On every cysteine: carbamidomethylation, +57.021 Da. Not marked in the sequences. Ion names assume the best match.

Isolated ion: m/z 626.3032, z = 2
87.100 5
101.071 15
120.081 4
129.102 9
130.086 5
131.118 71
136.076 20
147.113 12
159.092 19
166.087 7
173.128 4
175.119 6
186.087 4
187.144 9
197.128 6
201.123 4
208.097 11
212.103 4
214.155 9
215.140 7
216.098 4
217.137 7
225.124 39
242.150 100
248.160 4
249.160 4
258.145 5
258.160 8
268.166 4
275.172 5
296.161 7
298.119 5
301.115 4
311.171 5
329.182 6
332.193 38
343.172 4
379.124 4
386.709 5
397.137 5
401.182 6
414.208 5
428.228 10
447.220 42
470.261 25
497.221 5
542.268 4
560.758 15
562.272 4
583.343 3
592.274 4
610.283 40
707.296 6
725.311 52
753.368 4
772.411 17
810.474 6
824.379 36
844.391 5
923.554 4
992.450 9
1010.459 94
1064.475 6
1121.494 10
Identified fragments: y1 at 147.113 | y2 at 275.172 | y3 at 332.193 | y4 at 447.220 | y5 at 610.283 | y6 at 725.311 | y7 at 824.379 | y8 at 1010.459 | b2 at 242.150 | b3 at 428.228 | y1-H2O at 129.102 | y1-NH3 at 130.086 | y2-NH3 at 258.145 | y6-H2O at 707.296 | y8-H2O at 992.450 | y8-NH3++ at 497.221 | y9-NH3 at 1121.494 | y9-H2O++ at 560.758 | b2-NH3 at 225.124 | a2 at 214.155 | int GQ at 186.087 | int N(+0.98)GQ at 301.115 | int WVD at 401.182 | Q immonium at 101.071 | Y immonium at 136.076 | W immonium at 159.092
Rank 1: LQWVDYN(+0.98)GQK, 99%
Mods: deamidation on N7; Molecular formula: C57H82N14O18; Precursor error: -1.0 ppm; Intensity explained: 67%; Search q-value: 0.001; Species: Synechocystis sp.

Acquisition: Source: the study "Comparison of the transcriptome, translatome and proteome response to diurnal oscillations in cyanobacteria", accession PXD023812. Material from Synechocystis sp. PCC 6803 substr. GT-I was analysed. Experimental condition: strain: PCC 6803 substrain GT-I; material: cells; medium: BG-11; setting: turbidostat photobioreactor, artificial day-night light regime, 7% CO2. Cleavage enzyme: trypsin. MS2 spectra: HCD, acquired on Q Exactive HF.